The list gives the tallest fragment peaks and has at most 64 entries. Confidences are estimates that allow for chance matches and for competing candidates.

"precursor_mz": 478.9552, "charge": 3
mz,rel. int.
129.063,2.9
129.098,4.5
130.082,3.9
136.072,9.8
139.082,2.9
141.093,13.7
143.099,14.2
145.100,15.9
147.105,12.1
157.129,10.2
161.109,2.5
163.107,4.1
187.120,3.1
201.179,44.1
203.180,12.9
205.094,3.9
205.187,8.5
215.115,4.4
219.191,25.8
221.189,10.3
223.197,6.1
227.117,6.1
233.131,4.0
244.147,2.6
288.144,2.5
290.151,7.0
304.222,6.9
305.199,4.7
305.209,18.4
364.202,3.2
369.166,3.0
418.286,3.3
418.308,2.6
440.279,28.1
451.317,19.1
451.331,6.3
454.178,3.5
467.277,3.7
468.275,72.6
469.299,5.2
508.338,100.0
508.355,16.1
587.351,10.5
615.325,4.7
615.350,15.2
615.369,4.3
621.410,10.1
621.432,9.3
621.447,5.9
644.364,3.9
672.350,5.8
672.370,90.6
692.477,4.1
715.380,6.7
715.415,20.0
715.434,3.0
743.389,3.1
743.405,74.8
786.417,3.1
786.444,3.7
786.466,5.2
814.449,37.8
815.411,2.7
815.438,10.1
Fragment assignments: y1+ = 451.32, y2+ = 508.34, y3+ = 621.43, b1+ = 468.28, b2+ = 615.35, b3+ = 672.37, b4+ = 743.41, b5+ = 814.45, a1+ = 440.28, a2+ = 587.35, a3+ = 644.36, a4+ = 715.42, a5+ = 786.44
Top hit: [+304.2054]-YFGAAIGK[+304.2054]
Reliability: secure
Mods: an iTRAQ 8-plex tag on the N-terminus and an iTRAQ 8-plex tag on K8
Molecular formula: C54[13C]14H107N15[15N]2O16
Bonds covered: 7 of 7
Observed mass: 1433.844 Da

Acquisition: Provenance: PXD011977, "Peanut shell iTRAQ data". The material is from Arachis hypogaea. Experimental condition: run type: fraction series; material: shell; extract: high-pH reversed-phase peptide fraction; itraq channels: mixed treatment conditions. Enzyme: trypsin. Recorded on TripleTOF 5600.